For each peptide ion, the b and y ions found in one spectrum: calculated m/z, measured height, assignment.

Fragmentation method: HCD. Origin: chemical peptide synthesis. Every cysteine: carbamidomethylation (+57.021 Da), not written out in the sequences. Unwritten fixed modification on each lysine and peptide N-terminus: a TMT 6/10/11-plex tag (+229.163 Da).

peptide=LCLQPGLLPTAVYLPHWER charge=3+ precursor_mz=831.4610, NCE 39
175.119 8 y1
304.162 3 y2
314.154 3 y4++
343.254 9 b1
362.680 5 y5++
490.241 7 y3
503.285 31 b2
585.806 1 y9++
616.369 31 b3
627.300 3 y4
684.857 1 y11++
724.353 48 y5
744.428 100 b4
837.437 13 y6
841.480 2 b5
898.502 46 b6
1000.500 27 y7
1011.586 35 b7
1099.568 10 y8
1124.670 17 b8
1170.605 10 y9
1271.653 6 y10
1368.706 35 y11
1481.790 1 y12

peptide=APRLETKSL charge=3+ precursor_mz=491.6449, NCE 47
132.102 9 y1
219.134 8 y2
277.684 20 b3++
301.207 100 b1
334.226 1 b4++
398.260 4 b2
398.748 9 b5++
449.271 3 b6++
538.337 13 y7++
554.361 2 b3
576.392 12 y3
586.864 7 y8++
677.440 13 y4
796.488 2 b5
806.482 8 y5
897.536 6 b6
919.566 4 y6

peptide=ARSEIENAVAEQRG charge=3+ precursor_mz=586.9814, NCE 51
229.158 30 b2++
232.140 15 y2
272.674 12 b3++
301.207 26 b1
337.195 73 b4++
360.199 86 y3
393.737 11 b5++
457.308 4 b2
458.258 56 b6++
489.242 14 y4
515.280 100 b7++
544.340 5 b3
550.799 26 b8++
560.279 44 y5
600.333 5 b9++
635.851 2 b10++
659.347 15 y6
673.383 17 b4
730.384 13 y7
786.467 4 b5
844.427 11 y8
915.510 11 b6
973.470 5 y9
1029.553 13 b7
1086.554 2 y10
1100.590 3 b8
1215.596 2 y11

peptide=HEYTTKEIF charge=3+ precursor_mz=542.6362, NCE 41
166.086 12 y1
184.118 5 b1++
248.639 19 b2++
279.170 2 y2
330.171 14 b3++
367.229 63 b1
380.695 5 b4++
408.213 2 y3
496.272 100 b2
609.848 20 b6++
659.335 22 b3
674.369 18 b7++
760.383 8 b4
765.471 5 y4
861.430 3 b5
866.518 7 y5
967.566 3 y6

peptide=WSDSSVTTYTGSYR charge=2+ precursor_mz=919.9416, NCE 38
175.119 100 y1
338.182 21 y2
416.250 67 b1
425.214 9 y3
482.236 22 y4
503.282 19 b2
524.259 1 y9++
583.283 16 y5
618.308 91 b3
705.341 18 b4
746.347 13 y6
792.373 41 b5
847.394 10 y7
891.441 24 b6
948.442 18 y8
992.489 15 b7
1047.510 9 y9
1093.536 10 b8
1134.543 8 y10
1221.575 53 y11
1256.600 3 b9
1336.602 7 y12
1357.647 2 b10
1414.669 1 b11
1423.634 22 y13
1501.701 1 b12
1664.764 3 b13

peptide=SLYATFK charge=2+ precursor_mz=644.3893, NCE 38
317.202 100 b1
376.276 75 y1
430.286 91 b2
523.344 54 y2
593.350 90 b3
624.392 74 y3
664.387 66 b4
695.429 71 y4
765.434 44 b5
858.492 68 y5
912.503 17 b6
971.576 27 y6

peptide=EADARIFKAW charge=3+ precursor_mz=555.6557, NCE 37
205.097 3 y1
276.134 2 y2
359.213 5 b1
386.711 5 b5++
430.250 5 b2
447.276 2 y5++
525.327 2 y6++
545.277 76 b3
560.845 100 y7++
616.314 3 b4
633.392 5 y3
653.877 6 y9++
780.461 12 y4
893.545 8 y5
1032.568 2 b7

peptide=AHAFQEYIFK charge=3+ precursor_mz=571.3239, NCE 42
219.637 50 b2++
255.155 45 b3++
301.207 31 b1
328.690 23 b4++
376.276 57 y1
392.719 49 b5++
438.266 92 b2
457.240 22 b6++
509.303 82 b3
523.344 100 y2
636.428 26 y3
656.372 35 b4
784.430 7 b5
799.492 10 y4
913.473 6 b6
928.534 3 y5

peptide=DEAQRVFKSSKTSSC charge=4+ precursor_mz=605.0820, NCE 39
179.048 69 y1
266.081 38 y2
345.197 100 b1
415.222 38 b5++
474.240 100 b2
545.277 85 b3
582.331 15 y11+++
648.696 38 y13+++
671.874 23 y8++
673.335 31 b4
691.710 38 y14+++
745.408 62 y9++
794.942 31 y10++
811.418 8 y5
898.450 15 y6
985.482 23 y7

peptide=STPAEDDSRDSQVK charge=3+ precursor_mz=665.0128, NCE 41
317.202 15 b1
376.276 24 y1
418.250 24 b2
475.344 15 y2
524.801 100 y7++
582.315 23 y8++
586.340 13 b4
603.403 9 y3
639.828 7 y9++
652.302 4 b10++
690.435 14 y4
715.382 8 b5
759.847 2 b12++
788.394 22 y12++
805.462 16 y5
830.409 17 b6
945.436 29 b7
1303.596 2 b10

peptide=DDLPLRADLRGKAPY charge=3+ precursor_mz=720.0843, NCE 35
279.134 9 y2
345.197 8 b1
350.171 2 y3
460.224 28 b2
460.779 1 y6++
470.277 2 b6++
517.321 100 y7++
563.309 14 b8++
573.308 9 b3
574.835 1 y8++
610.353 1 y9++
688.404 1 y10++
697.901 2 b10++
707.429 1 y4
764.450 6 y5
783.445 2 b5
793.472 2 y12++
850.014 12 y13++
907.528 4 y14++
920.552 1 y6
1033.636 4 y7
1125.610 13 b8